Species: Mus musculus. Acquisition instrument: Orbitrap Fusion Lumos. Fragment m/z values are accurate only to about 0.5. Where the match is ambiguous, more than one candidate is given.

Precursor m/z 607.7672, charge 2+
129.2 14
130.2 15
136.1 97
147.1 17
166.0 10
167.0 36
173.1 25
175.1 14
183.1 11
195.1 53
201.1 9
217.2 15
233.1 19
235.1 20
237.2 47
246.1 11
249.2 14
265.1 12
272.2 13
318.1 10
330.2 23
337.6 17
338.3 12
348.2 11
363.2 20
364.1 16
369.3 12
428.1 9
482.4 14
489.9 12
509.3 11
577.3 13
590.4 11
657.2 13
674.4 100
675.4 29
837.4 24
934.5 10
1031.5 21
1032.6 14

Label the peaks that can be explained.
y1 +R (175.1) | y5 (577.3) | y6 +P (674.4) | y6^2 (337.6) | y7 +Y (837.4) | y8 +P (934.5) | b2-H3PO4 (183.1) | imm Y (136.1) | y6 13C (675.4)

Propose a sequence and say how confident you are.
LS[Phospho]PYPSSPMR, probability 0.99

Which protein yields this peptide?
WD repeat-containing protein 47 (Wdr47, Q8CGF6), residues 291 to 300.

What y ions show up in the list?
y1, y5, y6, y7 and y8.

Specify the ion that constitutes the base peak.
It is y6 at m/z 674.4: the last 6 residues (PSSPMR), charge 1+.

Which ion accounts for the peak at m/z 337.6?
Ion: y6^2. m/z: 337.6. Corresponds to the last 6 residues (PSSPMR), charge 2+.